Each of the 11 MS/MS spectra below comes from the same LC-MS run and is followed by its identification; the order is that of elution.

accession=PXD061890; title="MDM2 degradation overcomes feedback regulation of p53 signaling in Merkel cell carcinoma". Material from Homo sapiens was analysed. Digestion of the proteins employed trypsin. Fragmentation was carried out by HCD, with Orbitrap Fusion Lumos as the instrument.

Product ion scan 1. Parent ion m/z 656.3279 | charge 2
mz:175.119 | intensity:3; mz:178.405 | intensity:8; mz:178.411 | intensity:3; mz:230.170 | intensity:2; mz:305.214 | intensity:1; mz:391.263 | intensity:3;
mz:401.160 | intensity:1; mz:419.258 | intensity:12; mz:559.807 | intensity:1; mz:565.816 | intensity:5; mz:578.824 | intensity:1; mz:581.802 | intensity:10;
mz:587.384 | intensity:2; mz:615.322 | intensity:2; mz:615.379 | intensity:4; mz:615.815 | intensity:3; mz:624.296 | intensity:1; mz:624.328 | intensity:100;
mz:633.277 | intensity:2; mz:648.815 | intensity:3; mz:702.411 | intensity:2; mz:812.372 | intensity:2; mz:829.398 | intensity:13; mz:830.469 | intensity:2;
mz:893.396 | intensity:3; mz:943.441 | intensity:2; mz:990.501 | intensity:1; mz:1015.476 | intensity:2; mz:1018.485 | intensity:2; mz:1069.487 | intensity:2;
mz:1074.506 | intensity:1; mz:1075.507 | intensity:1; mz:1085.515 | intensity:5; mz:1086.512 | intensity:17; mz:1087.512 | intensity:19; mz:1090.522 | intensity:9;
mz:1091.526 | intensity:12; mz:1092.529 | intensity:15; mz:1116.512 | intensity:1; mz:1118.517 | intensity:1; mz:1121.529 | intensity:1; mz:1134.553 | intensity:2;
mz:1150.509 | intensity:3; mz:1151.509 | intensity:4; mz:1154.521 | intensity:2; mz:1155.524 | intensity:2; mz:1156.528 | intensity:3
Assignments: 175.12 is y1, 893.40 is y7, 419.26 is b1, 615.38 is b3, 702.41 is b4, 830.47 is b5, 990.50 is b6, 633.28 is y5-64, 829.40 is y7-64, 391.26 is a1, 587.38 is a3, 624.33 is p-64^2, 305.21 is tag ion
Plausible peptides:
#1 (+304.21)-NPVSQC(+57.02)M(+15.99)R | 0.90
Modifications: a TMTpro tag on the N-terminus, carbamidomethylation on C6 and oxidation on M7
Protein match: TAR DNA-binding protein 43 (TARDBP, Q13148)
Taxon: Homo sapiens

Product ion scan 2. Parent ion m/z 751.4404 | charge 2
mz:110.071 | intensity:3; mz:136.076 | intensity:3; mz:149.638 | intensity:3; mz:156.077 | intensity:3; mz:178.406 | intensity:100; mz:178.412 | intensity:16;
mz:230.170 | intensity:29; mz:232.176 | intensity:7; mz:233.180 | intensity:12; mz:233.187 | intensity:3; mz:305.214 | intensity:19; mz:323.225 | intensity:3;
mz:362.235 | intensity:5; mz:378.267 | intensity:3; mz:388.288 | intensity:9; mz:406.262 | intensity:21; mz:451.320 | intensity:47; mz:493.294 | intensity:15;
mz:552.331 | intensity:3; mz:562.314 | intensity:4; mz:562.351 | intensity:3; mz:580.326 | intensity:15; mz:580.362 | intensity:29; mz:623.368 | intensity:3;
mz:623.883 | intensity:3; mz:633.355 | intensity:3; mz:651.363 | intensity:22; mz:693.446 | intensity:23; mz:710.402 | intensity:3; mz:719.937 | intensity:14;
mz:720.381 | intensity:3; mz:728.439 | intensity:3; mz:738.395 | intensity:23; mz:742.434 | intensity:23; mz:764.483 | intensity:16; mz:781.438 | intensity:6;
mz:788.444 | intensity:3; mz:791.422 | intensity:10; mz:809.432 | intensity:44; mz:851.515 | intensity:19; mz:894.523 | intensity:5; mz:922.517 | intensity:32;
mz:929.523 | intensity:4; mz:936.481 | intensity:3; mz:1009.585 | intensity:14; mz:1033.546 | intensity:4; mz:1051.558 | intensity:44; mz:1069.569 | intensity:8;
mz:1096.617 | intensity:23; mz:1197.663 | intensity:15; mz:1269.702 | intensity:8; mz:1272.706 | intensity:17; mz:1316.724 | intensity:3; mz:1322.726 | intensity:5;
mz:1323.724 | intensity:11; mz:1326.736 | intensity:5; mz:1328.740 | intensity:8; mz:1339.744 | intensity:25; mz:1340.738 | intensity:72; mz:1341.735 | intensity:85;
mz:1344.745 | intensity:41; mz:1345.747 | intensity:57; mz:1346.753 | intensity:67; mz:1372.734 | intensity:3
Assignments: 451.32 is y1, 580.36 is y2, 693.45 is y3, 764.48 is y4, 851.52 is y5, 1009.59 is y7, 1096.62 is y8, 406.26 is b1, 493.29 is b2, 580.33 is b3, 651.36 is b4, 738.40 is b5, 809.43 is b6, 922.52 is b7, 1051.56 is b8, 562.35 is y2-18, 562.31 is b3-18, 633.36 is b4-18, 720.38 is b5-18, 791.42 is b6-18, 1033.55 is b8-18, 378.27 is a1, 552.33 is a3, 623.37 is a4, 710.40 is a5, 781.44 is a6, 894.52 is a7, 742.43 is p-18^2, 305.21 is tag ion
Plausible peptides:
#1 (+304.21)-TSSASALEK(+304.21) | 0.99
Modifications: a TMTpro tag on the N-terminus and a TMTpro tag on K9
Protein match: Histone-lysine N-methyltransferase SETDB1 (SETDB1, Q15047)
Taxon: Homo sapiens

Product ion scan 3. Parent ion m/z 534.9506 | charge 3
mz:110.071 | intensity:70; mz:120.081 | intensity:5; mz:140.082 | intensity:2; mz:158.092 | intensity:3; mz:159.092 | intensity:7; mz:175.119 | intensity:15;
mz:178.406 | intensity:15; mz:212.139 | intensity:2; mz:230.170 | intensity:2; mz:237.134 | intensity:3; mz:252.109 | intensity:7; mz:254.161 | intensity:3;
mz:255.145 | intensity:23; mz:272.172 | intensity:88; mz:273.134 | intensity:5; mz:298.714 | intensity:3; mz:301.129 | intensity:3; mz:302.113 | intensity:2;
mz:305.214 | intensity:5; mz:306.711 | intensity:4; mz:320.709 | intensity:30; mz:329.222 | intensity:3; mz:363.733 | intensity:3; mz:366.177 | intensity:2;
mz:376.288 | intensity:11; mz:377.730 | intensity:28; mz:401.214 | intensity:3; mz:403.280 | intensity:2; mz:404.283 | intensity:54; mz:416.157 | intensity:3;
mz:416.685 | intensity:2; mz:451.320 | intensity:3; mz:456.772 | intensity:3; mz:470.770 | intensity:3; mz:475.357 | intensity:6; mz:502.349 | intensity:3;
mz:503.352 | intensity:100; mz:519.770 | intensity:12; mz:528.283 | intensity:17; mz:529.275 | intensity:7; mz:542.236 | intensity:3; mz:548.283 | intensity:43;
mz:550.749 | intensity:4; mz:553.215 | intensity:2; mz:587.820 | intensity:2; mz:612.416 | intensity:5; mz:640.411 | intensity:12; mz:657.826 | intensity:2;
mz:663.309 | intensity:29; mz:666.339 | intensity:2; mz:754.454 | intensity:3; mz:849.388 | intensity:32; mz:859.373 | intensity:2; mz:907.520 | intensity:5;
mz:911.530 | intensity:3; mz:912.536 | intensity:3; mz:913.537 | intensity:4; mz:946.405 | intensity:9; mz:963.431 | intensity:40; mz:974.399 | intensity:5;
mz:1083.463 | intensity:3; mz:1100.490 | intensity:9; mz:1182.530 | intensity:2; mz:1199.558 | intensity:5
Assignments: 175.12 is y1, 272.17 is y2, 401.21 is y3, 548.28 is y4, 663.31 is y5, 849.39 is y6, 963.43 is y7, 1100.49 is y8, 550.75 is y8^2, 1199.56 is y9, 404.28 is b1, 503.35 is b2, 640.41 is b3, 320.71 is b3^2, 754.45 is b4, 377.73 is b4^2, 470.77 is b5^2, 528.28 is b6^2, 666.34 is b8^2, 158.09 is y1-17, 254.16 is y2-18, 255.15 is y2-17, 416.69 is y6-17^2, 946.41 is y7-17, 1083.46 is y8-17, 542.24 is y8-17^2, 1182.53 is y9-17, 519.77 is b6-17^2, 657.83 is b8-17^2, 376.29 is a1, 475.36 is a2, 612.42 is a3, 529.28 is p-17^3, 237.13 is VH internal, 252.11 is HN internal, 273.13 is NW-28 internal, 301.13 is NW internal, 302.11 is WD internal, 416.16 is NWD internal, 553.22 is HNWD internal, 110.07 is immonium H, 120.08 is immonium F, 159.09 is immonium W, 305.21 is tag ion
Plausible peptides:
#1 (+304.21)-VVHNWDFEPR | 0.99
Modifications: a TMTpro tag on the N-terminus
Protein match: Differentially expressed in FDCP 8 homolog (DEF8, Q6ZN54)
Taxon: Homo sapiens

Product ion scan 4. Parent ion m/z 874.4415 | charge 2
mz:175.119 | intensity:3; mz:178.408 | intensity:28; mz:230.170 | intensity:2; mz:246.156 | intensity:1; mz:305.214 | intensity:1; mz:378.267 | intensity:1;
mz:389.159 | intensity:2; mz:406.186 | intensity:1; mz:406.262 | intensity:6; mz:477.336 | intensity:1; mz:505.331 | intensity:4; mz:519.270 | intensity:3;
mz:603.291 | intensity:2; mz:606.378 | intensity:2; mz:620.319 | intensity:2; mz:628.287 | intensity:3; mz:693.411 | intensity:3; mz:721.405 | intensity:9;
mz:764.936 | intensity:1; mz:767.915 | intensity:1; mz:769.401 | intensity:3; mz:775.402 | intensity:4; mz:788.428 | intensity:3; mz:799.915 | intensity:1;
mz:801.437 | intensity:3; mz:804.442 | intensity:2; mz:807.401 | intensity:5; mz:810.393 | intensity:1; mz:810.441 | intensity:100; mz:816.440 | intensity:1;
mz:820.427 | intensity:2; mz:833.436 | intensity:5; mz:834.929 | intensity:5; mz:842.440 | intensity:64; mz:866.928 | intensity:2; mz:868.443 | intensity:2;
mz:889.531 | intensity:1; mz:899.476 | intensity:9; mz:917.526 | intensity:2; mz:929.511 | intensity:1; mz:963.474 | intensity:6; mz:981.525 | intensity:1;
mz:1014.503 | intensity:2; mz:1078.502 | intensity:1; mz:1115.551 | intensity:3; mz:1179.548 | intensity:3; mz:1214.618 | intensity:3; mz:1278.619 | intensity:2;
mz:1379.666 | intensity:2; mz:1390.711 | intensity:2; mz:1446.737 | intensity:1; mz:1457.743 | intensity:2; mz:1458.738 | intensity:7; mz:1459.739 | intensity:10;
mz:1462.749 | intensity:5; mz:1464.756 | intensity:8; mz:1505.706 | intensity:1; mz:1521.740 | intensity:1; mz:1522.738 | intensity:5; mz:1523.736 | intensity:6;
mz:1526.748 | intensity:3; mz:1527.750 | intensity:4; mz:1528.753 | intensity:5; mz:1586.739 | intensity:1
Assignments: 175.12 is y1, 246.16 is y2, 406.19 is y3, 519.27 is y4, 620.32 is y5, 406.26 is b1, 505.33 is b2, 606.38 is b3, 721.41 is b4, 868.44 is b5, 981.53 is b6, 389.16 is y3-17, 603.29 is y5-17, 816.44 is y7-64, 963.47 is y8-64, 1078.50 is y9-64, 1179.55 is y10-64, 1278.62 is y11-64, 804.44 is b5-64, 917.53 is b6-64, 378.27 is a1, 477.34 is a2, 693.41 is a4, 842.44 is p-64^2, 305.21 is tag ion
Plausible peptides:
#1 (+304.21)-TVTDM(+15.99)LM(+15.99)TIC(+57.02)AR | 0.90
Modifications: a TMTpro tag on the N-terminus, oxidation on M5, oxidation on M7 and carbamidomethylation on C10
Protein match: Talin-1 (TLN1, Q9Y490)
Taxon: Homo sapiens

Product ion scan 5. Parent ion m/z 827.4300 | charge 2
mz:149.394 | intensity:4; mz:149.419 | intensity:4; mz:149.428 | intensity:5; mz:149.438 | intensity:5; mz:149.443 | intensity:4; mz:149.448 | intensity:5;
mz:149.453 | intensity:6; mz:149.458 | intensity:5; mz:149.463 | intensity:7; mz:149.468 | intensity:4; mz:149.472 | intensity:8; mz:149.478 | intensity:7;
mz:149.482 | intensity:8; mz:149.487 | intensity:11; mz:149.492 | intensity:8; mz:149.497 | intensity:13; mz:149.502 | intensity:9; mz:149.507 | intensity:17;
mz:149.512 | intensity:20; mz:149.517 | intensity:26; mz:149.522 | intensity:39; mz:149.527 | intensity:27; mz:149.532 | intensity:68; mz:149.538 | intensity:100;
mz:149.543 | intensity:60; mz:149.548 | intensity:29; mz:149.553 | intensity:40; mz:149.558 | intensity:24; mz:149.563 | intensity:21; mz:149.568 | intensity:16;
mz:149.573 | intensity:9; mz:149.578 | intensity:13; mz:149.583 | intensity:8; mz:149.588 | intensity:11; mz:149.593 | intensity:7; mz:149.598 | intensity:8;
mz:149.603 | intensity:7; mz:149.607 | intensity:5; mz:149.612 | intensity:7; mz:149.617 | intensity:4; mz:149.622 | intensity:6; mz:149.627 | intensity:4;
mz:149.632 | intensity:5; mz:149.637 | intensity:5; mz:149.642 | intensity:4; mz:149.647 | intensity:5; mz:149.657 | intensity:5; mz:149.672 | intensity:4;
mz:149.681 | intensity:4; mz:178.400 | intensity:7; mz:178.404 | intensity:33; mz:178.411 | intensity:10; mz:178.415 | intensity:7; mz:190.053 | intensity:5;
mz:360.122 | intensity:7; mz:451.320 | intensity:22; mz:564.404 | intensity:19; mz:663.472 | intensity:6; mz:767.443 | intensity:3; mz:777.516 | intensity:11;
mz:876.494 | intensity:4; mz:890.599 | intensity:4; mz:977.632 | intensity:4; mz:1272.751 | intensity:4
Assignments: 451.32 is y1, 564.40 is y2, 663.47 is y3, 777.52 is y4, 890.60 is y5, 977.63 is y6, 190.05 is b1, 1272.75 is y9-64
Plausible peptides:
#1 (+42.01)-M(+15.99)QPDM(+15.99)SLNVIK(+304.21) | 0.90
Modifications: acetylation on the N-terminus, oxidation on M1, oxidation on M5 and a TMTpro tag on K11
Protein match: Receptor-interacting serine/threonine-protein kinase 1 (RIPK1, Q13546)
Taxon: Homo sapiens

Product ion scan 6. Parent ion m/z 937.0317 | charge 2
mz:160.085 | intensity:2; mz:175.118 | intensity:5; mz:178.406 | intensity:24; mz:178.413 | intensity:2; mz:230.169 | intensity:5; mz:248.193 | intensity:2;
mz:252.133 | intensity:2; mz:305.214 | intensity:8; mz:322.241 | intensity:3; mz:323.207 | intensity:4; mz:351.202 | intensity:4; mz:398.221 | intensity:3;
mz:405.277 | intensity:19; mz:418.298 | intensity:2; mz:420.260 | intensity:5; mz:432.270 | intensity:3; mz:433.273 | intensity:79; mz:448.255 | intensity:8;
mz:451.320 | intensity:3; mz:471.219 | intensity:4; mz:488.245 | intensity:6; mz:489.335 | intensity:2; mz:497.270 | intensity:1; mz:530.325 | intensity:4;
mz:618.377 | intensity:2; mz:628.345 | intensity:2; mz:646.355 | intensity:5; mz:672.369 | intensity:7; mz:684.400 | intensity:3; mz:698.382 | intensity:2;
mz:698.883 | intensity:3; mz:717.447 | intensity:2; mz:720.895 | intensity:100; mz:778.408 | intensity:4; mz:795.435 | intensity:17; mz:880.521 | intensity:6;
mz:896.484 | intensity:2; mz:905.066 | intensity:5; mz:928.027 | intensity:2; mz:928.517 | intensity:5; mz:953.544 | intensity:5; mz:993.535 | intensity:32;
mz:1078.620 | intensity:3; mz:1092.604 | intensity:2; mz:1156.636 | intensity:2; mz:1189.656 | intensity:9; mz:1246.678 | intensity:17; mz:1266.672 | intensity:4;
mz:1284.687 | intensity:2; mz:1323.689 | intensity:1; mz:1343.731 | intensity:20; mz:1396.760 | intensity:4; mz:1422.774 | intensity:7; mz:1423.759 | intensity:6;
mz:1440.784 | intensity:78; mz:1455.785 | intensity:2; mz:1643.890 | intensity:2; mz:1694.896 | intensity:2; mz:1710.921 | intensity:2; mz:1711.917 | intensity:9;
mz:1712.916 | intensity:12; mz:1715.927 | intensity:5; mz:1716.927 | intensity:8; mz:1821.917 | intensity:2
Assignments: 175.12 is y1, 488.25 is y4, 698.38 is y6, 795.44 is y7, 398.22 is y7^2, 896.48 is y8, 993.54 is y9, 497.27 is y9^2, 1092.60 is y10, 1189.66 is y11, 1246.68 is y12, 1343.73 is y13, 672.37 is y13^2, 1440.78 is y14, 720.90 is y14^2, 433.27 is b1, 530.33 is b2, 684.40 is b4, 880.52 is b6, 1078.62 is b8, 471.22 is y4-17, 778.41 is y7-17, 1422.77 is y14-18, 1423.76 is y14-17, 405.28 is a1, 928.03 is p-18^2, 928.52 is p-17^2, 252.13 is PPG internal, 351.20 is PGPV internal, 448.26 is PPGPV internal, 305.21 is tag ion
Plausible peptides:
#1 (+304.21)-QPPGPVPTPPLPSER | 0.99
Modifications: a TMTpro tag on the N-terminus
Protein match: ARF GTPase-activating protein GIT1 (GIT1, Q9Y2X7)
Taxon: Homo sapiens

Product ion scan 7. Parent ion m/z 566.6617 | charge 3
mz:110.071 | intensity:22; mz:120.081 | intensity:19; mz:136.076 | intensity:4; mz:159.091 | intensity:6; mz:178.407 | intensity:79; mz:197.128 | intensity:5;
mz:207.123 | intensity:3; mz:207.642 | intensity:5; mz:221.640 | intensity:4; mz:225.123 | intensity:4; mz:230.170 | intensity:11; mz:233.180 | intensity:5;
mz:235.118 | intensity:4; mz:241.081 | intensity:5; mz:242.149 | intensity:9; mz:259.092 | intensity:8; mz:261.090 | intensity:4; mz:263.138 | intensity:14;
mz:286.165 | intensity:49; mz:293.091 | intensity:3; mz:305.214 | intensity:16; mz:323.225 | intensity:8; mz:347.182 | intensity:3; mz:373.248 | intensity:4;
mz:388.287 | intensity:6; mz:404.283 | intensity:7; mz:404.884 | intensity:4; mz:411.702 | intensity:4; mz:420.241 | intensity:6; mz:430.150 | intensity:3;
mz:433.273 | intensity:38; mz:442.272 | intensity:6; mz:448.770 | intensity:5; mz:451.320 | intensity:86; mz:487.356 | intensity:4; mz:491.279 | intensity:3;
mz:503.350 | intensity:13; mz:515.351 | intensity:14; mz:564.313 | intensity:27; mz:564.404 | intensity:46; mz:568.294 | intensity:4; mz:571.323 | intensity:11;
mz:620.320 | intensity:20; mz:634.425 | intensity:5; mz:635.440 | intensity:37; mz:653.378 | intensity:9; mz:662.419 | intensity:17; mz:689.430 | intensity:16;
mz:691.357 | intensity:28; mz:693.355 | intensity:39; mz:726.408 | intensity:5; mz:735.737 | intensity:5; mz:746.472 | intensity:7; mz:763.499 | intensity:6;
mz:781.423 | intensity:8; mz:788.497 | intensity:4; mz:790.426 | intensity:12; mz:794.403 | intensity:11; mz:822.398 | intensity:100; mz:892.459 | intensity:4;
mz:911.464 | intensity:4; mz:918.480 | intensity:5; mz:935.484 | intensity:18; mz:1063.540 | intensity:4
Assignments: 451.32 is y1, 564.40 is y2, 635.44 is y3, 763.50 is y4, 433.27 is b1, 564.31 is b2, 693.36 is b3, 822.40 is b4, 935.48 is b5, 1063.54 is b6, 746.47 is y4-17, 794.40 is a4, 241.08 is EE-18 internal, 242.15 is LQ internal, 259.09 is EE internal, 261.09 is ME internal, 305.21 is tag ion
Plausible peptides:
#1 (+304.21)-QMEELQALK(+304.21) | 0.99
Modifications: a TMTpro tag on the N-terminus and a TMTpro tag on K9
Protein match: Small kinetochore-associated protein (KNSTRN, Q9Y448)
Taxon: Homo sapiens

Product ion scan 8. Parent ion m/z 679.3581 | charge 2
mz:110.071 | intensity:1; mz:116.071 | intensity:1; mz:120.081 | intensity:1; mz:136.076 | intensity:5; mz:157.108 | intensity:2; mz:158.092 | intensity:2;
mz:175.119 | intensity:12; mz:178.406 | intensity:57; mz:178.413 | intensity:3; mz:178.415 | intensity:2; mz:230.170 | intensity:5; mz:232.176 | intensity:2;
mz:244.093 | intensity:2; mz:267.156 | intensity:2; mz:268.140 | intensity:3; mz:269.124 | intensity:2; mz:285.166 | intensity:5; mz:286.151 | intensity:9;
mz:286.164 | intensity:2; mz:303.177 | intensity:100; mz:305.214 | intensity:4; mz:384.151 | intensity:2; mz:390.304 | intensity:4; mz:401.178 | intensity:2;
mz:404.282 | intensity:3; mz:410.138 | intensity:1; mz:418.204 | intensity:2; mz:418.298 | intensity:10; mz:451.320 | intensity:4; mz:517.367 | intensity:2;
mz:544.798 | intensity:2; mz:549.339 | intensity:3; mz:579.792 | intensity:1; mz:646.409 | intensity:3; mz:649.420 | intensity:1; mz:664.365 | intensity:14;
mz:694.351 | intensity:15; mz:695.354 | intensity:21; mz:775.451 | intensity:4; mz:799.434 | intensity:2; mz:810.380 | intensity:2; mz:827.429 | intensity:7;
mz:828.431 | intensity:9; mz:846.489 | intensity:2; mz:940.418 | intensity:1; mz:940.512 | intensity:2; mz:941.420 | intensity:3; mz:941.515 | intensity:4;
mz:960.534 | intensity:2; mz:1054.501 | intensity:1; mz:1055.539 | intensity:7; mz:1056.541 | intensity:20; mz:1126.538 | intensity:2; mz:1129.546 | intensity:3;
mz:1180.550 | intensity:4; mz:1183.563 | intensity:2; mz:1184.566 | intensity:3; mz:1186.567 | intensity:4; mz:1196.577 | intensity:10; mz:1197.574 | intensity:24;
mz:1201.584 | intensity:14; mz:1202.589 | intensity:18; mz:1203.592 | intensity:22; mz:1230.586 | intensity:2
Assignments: 175.12 is y1, 303.18 is y2, 418.20 is y3, 694.35 is y5, 940.42 is y7, 418.30 is b1, 549.34 is b2, 664.37 is b3, 827.43 is b4, 940.51 is b5, 1055.54 is b6, 157.11 is y1-18, 158.09 is y1-17, 285.17 is y2-18, 286.15 is y2-17, 401.18 is y3-17, 390.30 is a1, 799.43 is a4, 244.09 is DQ internal, 410.14 is MDY internal, 136.08 is immonium Y, 305.21 is tag ion
Plausible peptides:
#1 (+304.21)-LMDYIDQR | 0.99
Modifications: a TMTpro tag on the N-terminus
Protein match: ATPase PAAT (PAAT, Q9H8K7)
Taxon: Homo sapiens

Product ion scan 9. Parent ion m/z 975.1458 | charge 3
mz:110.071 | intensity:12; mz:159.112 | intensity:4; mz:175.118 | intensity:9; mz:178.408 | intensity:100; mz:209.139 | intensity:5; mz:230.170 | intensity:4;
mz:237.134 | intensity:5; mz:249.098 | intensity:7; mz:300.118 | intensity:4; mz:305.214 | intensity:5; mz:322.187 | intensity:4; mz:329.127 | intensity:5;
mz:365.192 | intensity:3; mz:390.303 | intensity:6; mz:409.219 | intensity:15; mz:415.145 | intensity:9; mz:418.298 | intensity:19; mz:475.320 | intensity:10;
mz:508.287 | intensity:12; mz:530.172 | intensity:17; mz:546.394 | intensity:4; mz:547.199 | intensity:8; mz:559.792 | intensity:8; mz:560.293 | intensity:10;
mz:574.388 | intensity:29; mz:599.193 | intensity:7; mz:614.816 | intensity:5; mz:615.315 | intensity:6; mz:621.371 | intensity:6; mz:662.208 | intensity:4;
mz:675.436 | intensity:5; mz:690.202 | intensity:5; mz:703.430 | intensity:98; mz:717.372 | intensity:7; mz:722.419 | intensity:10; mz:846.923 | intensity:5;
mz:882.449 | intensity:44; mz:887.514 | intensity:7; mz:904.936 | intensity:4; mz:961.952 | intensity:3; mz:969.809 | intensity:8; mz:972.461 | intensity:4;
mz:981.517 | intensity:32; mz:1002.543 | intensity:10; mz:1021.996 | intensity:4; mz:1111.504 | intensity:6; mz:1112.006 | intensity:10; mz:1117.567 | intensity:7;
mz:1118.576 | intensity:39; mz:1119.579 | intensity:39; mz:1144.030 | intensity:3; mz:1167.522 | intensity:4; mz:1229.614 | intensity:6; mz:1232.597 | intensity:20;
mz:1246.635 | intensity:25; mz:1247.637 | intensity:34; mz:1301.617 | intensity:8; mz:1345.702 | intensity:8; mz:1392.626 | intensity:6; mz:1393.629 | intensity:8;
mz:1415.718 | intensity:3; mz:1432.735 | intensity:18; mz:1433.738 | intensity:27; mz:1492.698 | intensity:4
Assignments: 175.12 is y1, 322.19 is y2, 409.22 is y3, 508.29 is y4, 621.37 is y5, 722.42 is y6, 882.45 is y7, 981.52 is y8, 1118.58 is y9, 559.79 is y9^2, 1246.64 is y10, 1345.70 is y11, 1432.74 is y12, 418.30 is b1, 475.32 is b2, 574.39 is b3, 703.43 is b4, 887.51 is b6, 1002.54 is b7, 1117.57 is b8, 1232.60 is b9, 1392.63 is b10, 1301.62 is b21^2, 1229.61 is y10-17, 614.82 is y10-18^2, 1415.72 is y12-17, 390.30 is a1, 546.39 is a3, 675.44 is a4, 209.14 is HV-28 internal, 237.13 is HV internal, 300.12 is PSD internal, 365.19 is VQH internal, 415.15 is PSDD internal, 530.17 is PSDDD internal, 690.20 is PSDDDC(+57.02) internal, 110.07 is immonium H, 305.21 is tag ion, 560.29 is y9^2 isotope, 615.32 is y10-18^2 isotope, 1119.58 is y9 isotope, 1247.64 is y10 isotope, 1393.63 is b10 isotope, 1433.74 is y12 isotope
Plausible peptides:
#1 (+304.21)-LGVEPSDDDC(+57.02)VSVQHVC(+57.02)TIVSFR | 0.99
Modifications: a TMTpro tag on the N-terminus, carbamidomethylation on C10 and carbamidomethylation on C17
Protein match: Hexokinase-1 (HK1, P19367)
Taxon: Homo sapiens

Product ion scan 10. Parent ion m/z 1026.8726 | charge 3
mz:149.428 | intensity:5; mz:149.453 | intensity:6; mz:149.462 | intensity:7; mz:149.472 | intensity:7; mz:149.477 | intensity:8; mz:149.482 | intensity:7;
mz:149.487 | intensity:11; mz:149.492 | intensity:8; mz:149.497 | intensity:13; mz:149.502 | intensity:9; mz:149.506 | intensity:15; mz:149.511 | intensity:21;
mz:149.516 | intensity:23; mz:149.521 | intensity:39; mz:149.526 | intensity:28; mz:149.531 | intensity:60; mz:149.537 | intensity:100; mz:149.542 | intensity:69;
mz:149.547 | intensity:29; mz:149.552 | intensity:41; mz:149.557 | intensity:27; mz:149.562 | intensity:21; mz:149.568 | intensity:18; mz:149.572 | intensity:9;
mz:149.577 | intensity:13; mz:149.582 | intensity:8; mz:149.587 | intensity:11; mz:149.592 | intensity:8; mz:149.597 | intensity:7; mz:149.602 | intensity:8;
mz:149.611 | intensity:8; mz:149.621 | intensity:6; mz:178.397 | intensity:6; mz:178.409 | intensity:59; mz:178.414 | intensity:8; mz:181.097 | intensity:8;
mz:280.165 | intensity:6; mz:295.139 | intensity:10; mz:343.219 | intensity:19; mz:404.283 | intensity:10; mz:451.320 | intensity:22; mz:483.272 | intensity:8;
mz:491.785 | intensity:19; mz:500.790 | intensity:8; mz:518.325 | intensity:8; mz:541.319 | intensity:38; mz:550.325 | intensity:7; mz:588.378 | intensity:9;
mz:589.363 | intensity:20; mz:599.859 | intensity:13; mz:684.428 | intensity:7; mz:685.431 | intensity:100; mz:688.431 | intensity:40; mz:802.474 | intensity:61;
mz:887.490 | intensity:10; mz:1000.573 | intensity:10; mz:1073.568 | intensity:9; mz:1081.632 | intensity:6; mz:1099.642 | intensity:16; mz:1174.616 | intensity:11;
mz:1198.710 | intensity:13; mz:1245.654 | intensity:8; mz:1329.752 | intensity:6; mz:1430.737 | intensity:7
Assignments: 451.32 is y1, 588.38 is y2, 685.43 is y3, 343.22 is y3^2, 887.49 is y5, 1073.57 is y6, 1174.62 is y7, 1245.65 is y8, 1430.74 is y10, 404.28 is b1, 518.33 is b2, 589.36 is b3, 688.43 is b4, 802.47 is b5, 1000.57 is b7, 1099.64 is b8, 1198.71 is b9, 1329.75 is b10, 1081.63 is b8-18
Plausible peptides:
#1 (+304.21)-VNAVNPTVVMTSMGQATWSDPHK(+304.21) | 0.99
Modifications: a TMTpro tag on the N-terminus and a TMTpro tag on K23
Protein match: L-xylulose reductase (DCXR, Q7Z4W1)
Taxon: Homo sapiens

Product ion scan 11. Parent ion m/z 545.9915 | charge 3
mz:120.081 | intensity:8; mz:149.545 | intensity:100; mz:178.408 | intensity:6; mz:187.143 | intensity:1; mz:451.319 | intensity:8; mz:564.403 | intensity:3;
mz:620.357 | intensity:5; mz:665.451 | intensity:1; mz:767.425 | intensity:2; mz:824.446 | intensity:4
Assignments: 451.32 is y1, 564.40 is y2, 665.45 is y3, 620.36 is b3, 767.43 is b4, 824.45 is b5, 120.08 is immonium F
Plausible peptides:
#1 (+304.21)-SLDFGFTIK(+304.21) | 0.99
Modifications: a TMTpro tag on the N-terminus and a TMTpro tag on K9
Protein match: LIM domain only protein 7 (LMO7, Q8WWI1)
Taxon: Homo sapiens